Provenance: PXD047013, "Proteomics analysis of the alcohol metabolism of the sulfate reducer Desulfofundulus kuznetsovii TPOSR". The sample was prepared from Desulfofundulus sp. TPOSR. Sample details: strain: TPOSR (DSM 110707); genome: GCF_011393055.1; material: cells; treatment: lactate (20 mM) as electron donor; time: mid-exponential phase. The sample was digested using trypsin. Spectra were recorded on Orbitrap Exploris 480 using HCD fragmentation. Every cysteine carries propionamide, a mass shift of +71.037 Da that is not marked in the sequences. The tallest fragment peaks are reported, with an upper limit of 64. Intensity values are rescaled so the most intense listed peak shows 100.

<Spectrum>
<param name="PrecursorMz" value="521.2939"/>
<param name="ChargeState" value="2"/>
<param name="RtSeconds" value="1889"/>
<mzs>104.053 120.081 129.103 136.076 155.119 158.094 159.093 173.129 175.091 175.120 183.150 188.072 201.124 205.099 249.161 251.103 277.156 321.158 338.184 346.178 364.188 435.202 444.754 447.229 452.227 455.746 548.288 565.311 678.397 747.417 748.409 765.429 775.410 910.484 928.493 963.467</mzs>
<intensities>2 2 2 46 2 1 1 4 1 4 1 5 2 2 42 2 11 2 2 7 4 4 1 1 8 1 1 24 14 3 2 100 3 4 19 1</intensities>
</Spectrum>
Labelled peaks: 136.076 = imm Y, 158.094 = y1-NH3, 173.129 = internal-SI-CO, 175.120 = y1, 201.124 = internal-SI, 249.161 = a2, 251.103 = internal-YS, 277.156 = b2, 321.158 = y2-NH3, 338.184 = y2, 346.178 = b3-H2O, 364.188 = b3, 435.202 = y3-NH3, 452.227 = y3, 455.746 = y7-H2O++, 548.288 = y4-NH3, 565.311 = y4, 678.397 = y5, 747.417 = y6-H2O, 748.409 = y6-NH3, 765.429 = y6, 910.484 = y7-H2O, 928.493 = y7
Possible identities:
#1 LYSILNYR: very strong
PTMs: none | Chemical formula: C49H76N12O13 | Share of listed intensity explained: 92% | Cleavages seen: 7 of 7 | Residues the ladder does not order: none